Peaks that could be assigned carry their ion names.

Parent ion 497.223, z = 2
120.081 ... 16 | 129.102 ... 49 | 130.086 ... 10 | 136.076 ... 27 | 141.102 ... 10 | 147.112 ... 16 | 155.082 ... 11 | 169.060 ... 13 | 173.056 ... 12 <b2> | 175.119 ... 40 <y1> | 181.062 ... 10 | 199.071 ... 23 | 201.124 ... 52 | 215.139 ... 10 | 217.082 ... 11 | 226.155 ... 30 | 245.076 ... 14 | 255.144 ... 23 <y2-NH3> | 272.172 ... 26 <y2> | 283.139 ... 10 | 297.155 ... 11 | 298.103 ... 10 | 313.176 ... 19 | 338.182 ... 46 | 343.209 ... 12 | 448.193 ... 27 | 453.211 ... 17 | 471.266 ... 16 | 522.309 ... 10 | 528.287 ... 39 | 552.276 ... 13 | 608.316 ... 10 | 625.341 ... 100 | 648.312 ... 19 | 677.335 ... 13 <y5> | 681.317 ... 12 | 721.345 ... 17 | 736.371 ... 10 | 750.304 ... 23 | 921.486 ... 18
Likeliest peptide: DGGSTW(+3.99)NPR
ID confidence: 40%
Also possible: none in contention
Precursor neutral mass: 992.431 Da

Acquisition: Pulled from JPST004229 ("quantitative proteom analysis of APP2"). The sample was obtained from Arabidopsis thaliana. The study examines how Rubisco large subunit (RbcL) in Arabidopsis is processed at its N-terminus by chloroplast aminopeptidases (MetAP1C, AMPP2) and the acetyltransferase GNAT7. It asks how disrupting this pathway affects Rubisco assembly, stimulation and stability. This dataset is a quantitative proteome analysis related to AMPP2. Enzyme used for proteolysis: trypsin. Tandem mass spectra were obtained on Orbitrap Exploris 480 by means of HCD fragmentation.